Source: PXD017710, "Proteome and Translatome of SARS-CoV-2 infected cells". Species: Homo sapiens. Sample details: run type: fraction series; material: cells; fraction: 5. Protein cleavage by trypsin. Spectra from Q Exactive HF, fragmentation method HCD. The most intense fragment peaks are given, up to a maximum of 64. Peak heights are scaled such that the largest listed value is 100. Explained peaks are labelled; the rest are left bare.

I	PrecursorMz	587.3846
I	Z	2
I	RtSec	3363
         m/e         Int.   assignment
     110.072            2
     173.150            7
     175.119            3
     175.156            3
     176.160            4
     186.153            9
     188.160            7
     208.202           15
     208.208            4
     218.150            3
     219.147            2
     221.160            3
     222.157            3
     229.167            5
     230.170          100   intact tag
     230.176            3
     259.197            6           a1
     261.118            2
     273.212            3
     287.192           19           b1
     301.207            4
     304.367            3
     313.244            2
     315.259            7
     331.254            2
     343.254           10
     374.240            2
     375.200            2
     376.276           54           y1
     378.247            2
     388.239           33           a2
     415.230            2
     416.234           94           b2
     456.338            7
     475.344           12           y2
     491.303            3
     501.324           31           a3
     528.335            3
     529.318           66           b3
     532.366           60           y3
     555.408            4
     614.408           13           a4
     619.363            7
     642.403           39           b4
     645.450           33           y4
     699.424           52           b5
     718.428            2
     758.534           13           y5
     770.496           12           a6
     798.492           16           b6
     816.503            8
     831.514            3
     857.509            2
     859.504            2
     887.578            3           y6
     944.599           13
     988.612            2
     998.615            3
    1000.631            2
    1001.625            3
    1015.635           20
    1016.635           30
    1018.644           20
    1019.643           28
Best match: [TMT6plex]-GEIIGVK[TMT6plex] 0.99
Modified residues: a TMT 6/10/11-plex tag on the N-terminus and a TMT 6/10/11-plex tag on K7; Calculated monoisotopic mass: 1172.7535 Da; Precursor mass error: +1.0 ppm; Protein match: Inorganic pyrophosphatase (PPA1, Q15181); Protein positions: 133-139; Taxon: Homo sapiens; Precursor neutral mass: 1172.755 Da